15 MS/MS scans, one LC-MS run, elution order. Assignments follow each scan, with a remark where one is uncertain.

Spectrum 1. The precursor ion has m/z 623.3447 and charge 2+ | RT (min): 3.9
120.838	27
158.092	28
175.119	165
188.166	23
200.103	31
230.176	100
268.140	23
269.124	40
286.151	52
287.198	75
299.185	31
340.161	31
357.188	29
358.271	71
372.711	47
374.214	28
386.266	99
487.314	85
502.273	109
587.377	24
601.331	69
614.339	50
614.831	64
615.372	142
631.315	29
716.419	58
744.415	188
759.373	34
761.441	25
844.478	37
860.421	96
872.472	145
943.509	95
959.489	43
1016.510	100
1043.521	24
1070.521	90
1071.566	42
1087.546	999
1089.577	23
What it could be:
- (tmt)-GVTQEQAQR - 99%
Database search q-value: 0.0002; Protein's organism: Escherichia coli; Neutral mass: 1244.675 Da
Explained peaks: 175.119 y1, 374.214 y3, 502.273 y4, 631.315 y5, 759.373 y6, 860.421 y7, 959.489 y8, 386.266 b2, 487.314 b3, 615.372 b4, 744.415 b5, 872.472 b6, 943.509 b7, 1071.566 b8, 158.092 y1-NH3, 286.151 y2-NH3, 357.188 y3-NH3, 358.271 a2, 716.419 a5, 844.478 a6, 614.339 prec-H2O^2, 614.831 prec-NH3^2, 200.103 internal-QA

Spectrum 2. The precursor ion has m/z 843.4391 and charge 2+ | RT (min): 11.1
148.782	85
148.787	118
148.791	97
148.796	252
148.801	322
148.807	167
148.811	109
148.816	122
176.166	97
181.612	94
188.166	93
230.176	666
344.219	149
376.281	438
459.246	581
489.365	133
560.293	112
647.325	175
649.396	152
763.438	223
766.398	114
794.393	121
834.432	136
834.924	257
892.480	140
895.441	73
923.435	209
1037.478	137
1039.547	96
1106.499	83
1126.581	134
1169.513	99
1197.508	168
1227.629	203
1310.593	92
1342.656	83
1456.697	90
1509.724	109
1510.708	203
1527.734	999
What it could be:
- (tmt)-NDTSFENC(cam)IK(tmt) - 99%
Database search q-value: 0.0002; Protein's organism: Escherichia coli; Neutral mass: 1684.864 Da
Explained peaks: 376.281 y1, 489.365 y2, 649.396 y3, 763.438 y4, 892.480 y5, 1039.547 y6, 1126.581 y7, 1227.629 y8, 1342.656 y9, 344.219 b1, 459.246 b2, 560.293 b3, 647.325 b4, 794.393 b5, 923.435 b6, 1037.478 b7, 1197.508 b8, 1310.593 b9, 766.398 a5, 895.441 a6, 1169.513 a8, 834.432 prec-H2O^2, 834.924 prec-NH3^2

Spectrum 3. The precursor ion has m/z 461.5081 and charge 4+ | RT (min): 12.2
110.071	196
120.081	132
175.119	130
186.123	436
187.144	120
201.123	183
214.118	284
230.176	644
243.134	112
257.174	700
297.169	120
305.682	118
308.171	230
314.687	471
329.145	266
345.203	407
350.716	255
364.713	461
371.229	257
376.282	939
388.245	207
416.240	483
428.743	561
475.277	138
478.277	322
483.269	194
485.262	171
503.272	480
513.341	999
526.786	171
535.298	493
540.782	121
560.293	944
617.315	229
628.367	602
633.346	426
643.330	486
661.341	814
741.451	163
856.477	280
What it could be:
- (tmt)-DASGTINVDIDHK(tmt) - 99%
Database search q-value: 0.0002; Protein's organism: Escherichia coli; Neutral mass: 1842.003 Da
Explained peaks: 376.282 y1, 513.341 y2, 257.174 y2^2, 628.367 y3, 314.687 y3^2, 741.451 y4, 371.229 y4^2, 856.477 y5, 428.743 y5^2, 478.277 y6^2, 535.298 y7^2, 345.203 b1, 416.240 b2, 503.272 b3, 560.293 b4, 661.341 b5, 305.682 y3-H2O^2, 526.786 y7-NH3^2, 485.262 b3-H2O, 643.330 b5-H2O, 388.245 a2, 475.277 a3, 633.346 a5, 186.123 internal-NV-CO, 214.118 internal-NV, 110.071 immonium H

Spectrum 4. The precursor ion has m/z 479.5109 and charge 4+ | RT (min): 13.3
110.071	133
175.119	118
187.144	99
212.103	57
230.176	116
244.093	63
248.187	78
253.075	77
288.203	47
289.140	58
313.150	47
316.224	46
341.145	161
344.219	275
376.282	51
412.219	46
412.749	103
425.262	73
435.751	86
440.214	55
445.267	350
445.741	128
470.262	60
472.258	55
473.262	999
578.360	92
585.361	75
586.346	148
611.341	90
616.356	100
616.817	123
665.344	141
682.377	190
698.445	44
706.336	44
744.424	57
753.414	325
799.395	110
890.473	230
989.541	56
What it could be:
- (tmt)-NELPGGEVHAAWHLR - 99%
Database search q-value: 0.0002; Protein's organism: Escherichia coli; Neutral mass: 1914.014 Da
Explained peaks: 175.119 y1, 288.203 y2, 425.262 y3, 611.341 y4, 682.377 y5, 753.414 y6, 890.473 y7, 445.741 y7^2, 989.541 y8, 616.817 y11^2, 665.344 y12^2, 212.103 internal-PGG, 244.093 internal-GGE, 341.145 internal-PGGE, 440.214 internal-PGGEV, 110.071 immonium H

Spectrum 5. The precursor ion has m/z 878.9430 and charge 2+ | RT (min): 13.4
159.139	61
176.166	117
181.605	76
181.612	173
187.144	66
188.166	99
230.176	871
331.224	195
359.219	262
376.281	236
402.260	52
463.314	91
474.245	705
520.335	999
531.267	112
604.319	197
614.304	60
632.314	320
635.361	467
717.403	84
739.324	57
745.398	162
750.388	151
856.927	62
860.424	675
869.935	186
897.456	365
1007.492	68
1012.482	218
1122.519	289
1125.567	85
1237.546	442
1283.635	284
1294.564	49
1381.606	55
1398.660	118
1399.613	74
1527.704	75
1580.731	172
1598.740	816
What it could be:
- (tmt)-EDGTIDFDDGSK(tmt) - 99%
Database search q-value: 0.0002; Protein's organism: Escherichia coli; Neutral mass: 1755.871 Da
Explained peaks: 376.281 y1, 463.314 y2, 520.335 y3, 635.361 y4, 750.388 y5, 897.456 y6, 1012.482 y7, 1125.567 y8, 1283.635 y10, 1398.660 y11, 359.219 b1, 474.245 b2, 531.267 b3, 632.314 b4, 745.398 b5, 860.424 b6, 1007.492 b7, 1122.519 b8, 1237.546 b9, 1294.564 b10, 1381.606 b11, 614.304 b4-H2O, 331.224 a1, 604.319 a4, 717.403 a5, 869.935 prec-H2O^2

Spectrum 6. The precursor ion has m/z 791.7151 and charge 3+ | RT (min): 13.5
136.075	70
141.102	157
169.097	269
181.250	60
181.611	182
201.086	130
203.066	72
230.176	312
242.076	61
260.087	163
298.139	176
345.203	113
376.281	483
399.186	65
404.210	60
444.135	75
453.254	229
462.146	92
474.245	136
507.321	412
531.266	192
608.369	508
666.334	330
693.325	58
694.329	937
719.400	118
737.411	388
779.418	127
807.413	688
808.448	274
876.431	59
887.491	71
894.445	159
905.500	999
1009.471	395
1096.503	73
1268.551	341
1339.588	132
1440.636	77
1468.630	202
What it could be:
- (tmt)-DEGYISDSGDAEPAETMK(tmt) - 99%
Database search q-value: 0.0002; Protein's organism: Escherichia coli; Neutral mass: 2372.123 Da
Explained peaks: 376.281 y1, 507.321 y2, 608.369 y3, 737.411 y4, 808.448 y5, 905.500 y6, 453.254 y6^2, 345.203 b1, 474.245 b2, 531.266 b3, 694.329 b4, 807.413 b5, 894.445 b6, 1009.471 b7, 1096.503 b8, 1268.551 b10, 1339.588 b11, 1468.630 b12, 719.400 y4-H2O, 887.491 y6-H2O, 876.431 b6-H2O, 666.334 a4, 779.418 a5, 1440.636 a12, 141.102 internal-PA-CO, 169.097 internal-PA, 201.086 internal-AE, 203.066 internal-SD, 242.076 internal-DSG-H2O, 260.087 internal-DSG, 298.139 internal-AEP, 399.186 internal-PAET, 136.075 immonium Y

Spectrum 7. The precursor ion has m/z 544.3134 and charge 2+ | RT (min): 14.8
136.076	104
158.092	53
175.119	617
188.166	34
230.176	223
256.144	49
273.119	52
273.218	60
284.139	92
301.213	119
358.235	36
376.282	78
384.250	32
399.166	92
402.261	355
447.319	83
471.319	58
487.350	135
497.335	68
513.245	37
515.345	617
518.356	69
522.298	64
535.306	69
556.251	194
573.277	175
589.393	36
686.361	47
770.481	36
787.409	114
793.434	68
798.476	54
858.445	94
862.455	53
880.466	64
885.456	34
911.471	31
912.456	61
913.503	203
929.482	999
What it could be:
- (tmt)-ATIPWDR - 98%
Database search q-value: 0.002; Protein's organism: Escherichia coli; Neutral mass: 1086.612 Da
Explained peaks: 175.119 y1, 573.277 y4, 686.361 y5, 787.409 y6, 402.261 b2, 515.345 b3, 798.476 b5, 913.503 b6, 158.092 y1-NH3, 273.119 y2-NH3, 556.251 y4-NH3, 384.250 b2-H2O, 497.335 b3-H2O, 487.350 a3, 770.481 a5, 535.306 prec-H2O^2, 256.144 internal-PW-CO, 284.139 internal-PW, 399.166 internal-PWD

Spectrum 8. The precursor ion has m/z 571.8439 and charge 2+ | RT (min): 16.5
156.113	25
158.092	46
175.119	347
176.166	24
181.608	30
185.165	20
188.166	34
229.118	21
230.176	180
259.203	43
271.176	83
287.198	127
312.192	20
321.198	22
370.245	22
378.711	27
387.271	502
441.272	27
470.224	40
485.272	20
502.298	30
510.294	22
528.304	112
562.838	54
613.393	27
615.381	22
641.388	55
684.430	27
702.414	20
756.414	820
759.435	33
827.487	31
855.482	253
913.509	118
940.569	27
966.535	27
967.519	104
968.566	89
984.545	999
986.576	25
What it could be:
- (tmt)-GPGSLDVLR - 99%
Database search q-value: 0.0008; Protein's organism: Escherichia coli; Neutral mass: 1141.673 Da
Explained peaks: 175.119 y1, 387.271 y3, 502.298 y4, 615.381 y5, 702.414 y6, 759.435 y7, 441.272 b3, 528.304 b4, 641.388 b5, 756.414 b6, 855.482 b7, 968.566 b8, 158.092 y1-NH3, 271.176 y2-NH3, 370.245 y3-NH3, 485.272 y4-NH3, 510.294 b4-H2O, 613.393 a5, 827.487 a7, 940.569 a8, 562.838 prec-H2O^2, 229.118 internal-LD, 470.224 internal-PGSLD

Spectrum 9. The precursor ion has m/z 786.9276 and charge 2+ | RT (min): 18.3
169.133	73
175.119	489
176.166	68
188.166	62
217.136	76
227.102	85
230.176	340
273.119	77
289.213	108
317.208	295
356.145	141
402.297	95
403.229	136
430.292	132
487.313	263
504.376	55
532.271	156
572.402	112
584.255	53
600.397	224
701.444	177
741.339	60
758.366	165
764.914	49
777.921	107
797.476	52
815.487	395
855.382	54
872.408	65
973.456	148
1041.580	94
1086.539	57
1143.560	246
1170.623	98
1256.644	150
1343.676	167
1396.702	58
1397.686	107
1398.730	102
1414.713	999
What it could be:
- (tmt)-SLGITNPEEIDR - 99%
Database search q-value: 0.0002; Protein's organism: Escherichia coli; Neutral mass: 1571.841 Da
Explained peaks: 175.119 y1, 403.229 y3, 532.271 y4, 758.366 y6, 872.408 y7, 973.456 y8, 1086.539 y9, 1143.560 y10, 1256.644 y11, 430.292 b2, 487.313 b3, 600.397 b4, 701.444 b5, 815.487 b6, 1041.580 b8, 1170.623 b9, 1398.730 b11, 273.119 y2-NH3, 741.339 y6-NH3, 855.382 y7-NH3, 797.476 b6-H2O, 402.297 a2, 777.921 prec-H2O^2, 227.102 internal-PE, 356.145 internal-PEE, 584.255 internal-PEEID

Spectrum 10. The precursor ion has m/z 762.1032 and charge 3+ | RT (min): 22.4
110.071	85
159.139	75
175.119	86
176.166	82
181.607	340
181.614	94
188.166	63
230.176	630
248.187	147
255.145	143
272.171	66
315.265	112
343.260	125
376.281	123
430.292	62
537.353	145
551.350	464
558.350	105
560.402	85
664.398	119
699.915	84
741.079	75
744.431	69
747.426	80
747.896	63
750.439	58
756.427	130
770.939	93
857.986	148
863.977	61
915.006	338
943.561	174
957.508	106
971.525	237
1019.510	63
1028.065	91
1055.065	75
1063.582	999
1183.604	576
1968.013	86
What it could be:
- (tmt)-ISQWK(tmt)PEATTNNIAPR - 99%
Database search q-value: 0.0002; Protein's organism: Escherichia coli; Neutral mass: 2283.288 Da
Explained peaks: 175.119 y1, 272.171 y2, 957.508 y9, 1183.604 y11, 770.939 y12^2, 863.977 y13^2, 971.525 y15^2, 343.260 b1, 430.292 b2, 558.350 b3, 744.431 b4, 551.350 b5^2, 664.398 b7^2, 699.915 b8^2, 750.439 b9^2, 857.986 b11^2, 915.006 b12^2, 255.145 y2-NH3, 315.265 a1, 756.427 prec-NH3^3

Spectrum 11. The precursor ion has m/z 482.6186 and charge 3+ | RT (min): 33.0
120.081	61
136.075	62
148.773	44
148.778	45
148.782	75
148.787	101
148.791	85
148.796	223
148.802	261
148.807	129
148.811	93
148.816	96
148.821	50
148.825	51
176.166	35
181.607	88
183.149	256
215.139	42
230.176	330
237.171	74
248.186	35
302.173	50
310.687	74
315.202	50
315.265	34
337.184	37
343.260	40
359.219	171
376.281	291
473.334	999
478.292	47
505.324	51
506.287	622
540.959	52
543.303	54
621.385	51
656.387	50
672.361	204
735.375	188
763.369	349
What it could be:
- (tmt)-EFPC(cam)PIPK(tmt) - 95%
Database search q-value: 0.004; Protein's organism: Escherichia coli; Neutral mass: 1444.834 Da
Explained peaks: 376.281 y1, 473.334 y2, 237.171 y2^2, 359.219 b1, 506.287 b2, 763.369 b4, 478.292 a2, 735.375 a4, 120.081 immonium F

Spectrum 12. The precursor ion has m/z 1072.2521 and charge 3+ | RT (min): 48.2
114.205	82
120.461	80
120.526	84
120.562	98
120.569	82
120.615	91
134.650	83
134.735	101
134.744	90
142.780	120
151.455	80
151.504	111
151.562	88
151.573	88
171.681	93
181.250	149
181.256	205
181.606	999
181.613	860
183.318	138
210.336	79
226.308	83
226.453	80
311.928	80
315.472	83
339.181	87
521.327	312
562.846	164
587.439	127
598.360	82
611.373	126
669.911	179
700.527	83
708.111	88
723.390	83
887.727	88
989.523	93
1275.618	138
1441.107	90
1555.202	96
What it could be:
- (tmt)-K(tmt)LPEDTPVTAQTSIGDNGEIVESTVR - 60%
Neutral mass: 3213.734 Da
Explained peaks: 989.523 y9, 1275.618 y12, 587.439 b1, 700.527 b2, 521.327 b5^2, 669.911 b8^2, 562.846 b6-H2O^2, 611.373 b7-H2O^2

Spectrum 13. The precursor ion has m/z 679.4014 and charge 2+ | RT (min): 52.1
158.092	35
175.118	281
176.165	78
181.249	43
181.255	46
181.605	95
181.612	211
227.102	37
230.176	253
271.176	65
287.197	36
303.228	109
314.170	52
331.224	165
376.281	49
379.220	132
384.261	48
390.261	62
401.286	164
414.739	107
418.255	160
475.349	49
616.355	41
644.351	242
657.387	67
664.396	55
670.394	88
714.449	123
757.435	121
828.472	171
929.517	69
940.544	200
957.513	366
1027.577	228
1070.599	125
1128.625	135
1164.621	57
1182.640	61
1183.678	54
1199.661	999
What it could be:
- (tmt)-TSPELAELLR - 99%
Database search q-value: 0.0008; Protein's organism: Escherichia coli; Neutral mass: 1356.788 Da
Explained peaks: 175.118 y1, 401.286 y3, 714.449 y6, 940.544 y8, 1027.577 y9, 331.224 b1, 418.255 b2, 644.351 b4, 757.435 b5, 828.472 b6, 957.513 b7, 1070.599 b8, 1183.678 b9, 158.092 y1-NH3, 271.176 y2-NH3, 384.261 y3-NH3, 303.228 a1, 390.261 a2, 616.355 a4, 929.517 a7, 670.394 prec-H2O^2, 227.102 internal-PE, 314.170 internal-ELA

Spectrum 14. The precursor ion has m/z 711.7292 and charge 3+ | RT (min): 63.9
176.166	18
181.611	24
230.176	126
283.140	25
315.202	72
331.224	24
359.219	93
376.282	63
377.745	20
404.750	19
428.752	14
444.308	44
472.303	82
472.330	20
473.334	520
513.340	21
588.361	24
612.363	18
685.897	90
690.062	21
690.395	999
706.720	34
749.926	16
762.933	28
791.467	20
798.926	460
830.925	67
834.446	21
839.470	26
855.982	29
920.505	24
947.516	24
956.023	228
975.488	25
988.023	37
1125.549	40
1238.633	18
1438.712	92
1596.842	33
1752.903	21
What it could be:
- (tmt)-EIPMRPGQLFM(ox)DPK(tmt) - 90%
Neutral mass: 2132.166 Da
Explained peaks: 376.282 y1, 473.334 y2, 588.361 y3, 359.219 b1, 472.303 b2, 428.752 b5^2, 830.925 b12^2, 839.470 b5-NH3, 331.224 a1, 444.308 a2

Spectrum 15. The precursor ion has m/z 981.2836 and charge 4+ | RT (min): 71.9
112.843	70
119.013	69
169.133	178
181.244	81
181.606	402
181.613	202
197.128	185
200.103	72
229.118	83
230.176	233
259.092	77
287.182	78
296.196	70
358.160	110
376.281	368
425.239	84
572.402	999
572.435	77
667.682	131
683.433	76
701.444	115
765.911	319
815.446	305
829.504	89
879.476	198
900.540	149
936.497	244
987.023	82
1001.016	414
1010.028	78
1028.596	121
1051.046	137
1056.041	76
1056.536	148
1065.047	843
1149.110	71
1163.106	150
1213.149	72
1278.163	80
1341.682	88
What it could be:
- (tmt)-EQTPEK(tmt)ETEVQNEQPVVEEIVQAQEPVK(tmt) - 99%
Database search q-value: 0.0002; Protein's organism: Escherichia coli; Neutral mass: 3921.105 Da
Explained peaks: 376.281 y1, 572.402 y3, 701.444 y4, 829.504 y5, 900.540 y6, 1028.596 y7, 765.911 b9^2, 815.446 b10^2, 879.476 b11^2, 936.497 b12^2, 1001.016 b13^2, 1065.047 b14^2, 1163.106 b16^2, 1341.682 b19^2, 683.433 y4-H2O, 1056.041 b14-H2O^2, 1056.536 b14-NH3^2, 169.133 internal-PV-CO, 197.128 internal-PV, 200.103 internal-QA, 229.118 internal-EV, 259.092 internal-EE, 296.196 internal-PVV, 358.160 internal-VEE, 425.239 internal-PVVE

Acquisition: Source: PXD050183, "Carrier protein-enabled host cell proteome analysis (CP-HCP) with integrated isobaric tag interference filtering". The origin of the sample is Escherichia coli. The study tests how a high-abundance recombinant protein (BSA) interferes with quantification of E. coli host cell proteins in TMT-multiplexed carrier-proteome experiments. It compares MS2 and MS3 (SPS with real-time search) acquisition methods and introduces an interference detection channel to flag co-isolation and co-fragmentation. The sample: strain: DH5-alpha; material: cell lysate digest; medium: LB broth. Proteins were digested with trypsin. The instrument in this experiment was Orbitrap Fusion; ions were fragmented by HCD.